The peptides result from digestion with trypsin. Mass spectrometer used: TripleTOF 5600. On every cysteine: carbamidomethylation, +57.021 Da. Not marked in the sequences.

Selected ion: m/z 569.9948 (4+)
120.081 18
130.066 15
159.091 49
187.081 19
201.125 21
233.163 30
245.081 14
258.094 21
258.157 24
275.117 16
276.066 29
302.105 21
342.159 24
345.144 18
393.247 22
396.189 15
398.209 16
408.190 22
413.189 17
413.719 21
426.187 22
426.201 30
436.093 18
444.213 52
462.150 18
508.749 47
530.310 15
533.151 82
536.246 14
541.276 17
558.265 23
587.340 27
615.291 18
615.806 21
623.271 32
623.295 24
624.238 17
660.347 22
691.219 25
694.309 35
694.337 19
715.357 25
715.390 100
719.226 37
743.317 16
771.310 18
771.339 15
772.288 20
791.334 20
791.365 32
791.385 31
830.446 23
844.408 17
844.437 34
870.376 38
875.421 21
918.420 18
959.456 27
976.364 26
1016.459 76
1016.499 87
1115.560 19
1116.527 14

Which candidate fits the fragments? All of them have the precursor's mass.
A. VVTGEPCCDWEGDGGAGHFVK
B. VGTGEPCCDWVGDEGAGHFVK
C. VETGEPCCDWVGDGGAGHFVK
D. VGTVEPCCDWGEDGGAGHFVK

Answer: B (VGTGEPCCDWVGDEGAGHFVK).

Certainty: 0.99
Assigned peaks: {"120.081": "imm(F)", "159.091": "imm(W)", "342.159": "GHF internal", "345.144": "GTGE internal", "393.247": "y3", "413.719": "y8-H2O²⁺", "426.201": "b5-H2O", "444.213": "b5", "462.150": "CDW internal", "508.749": "y10²⁺", "530.310": "y4", "533.151": "PCCD internal", "541.276": "b6", "587.340": "y5", "715.390": "y7", "844.437": "y8", "959.456": "y9", "976.364": "b9", "1016.499": "y10", "1115.560": "y11"}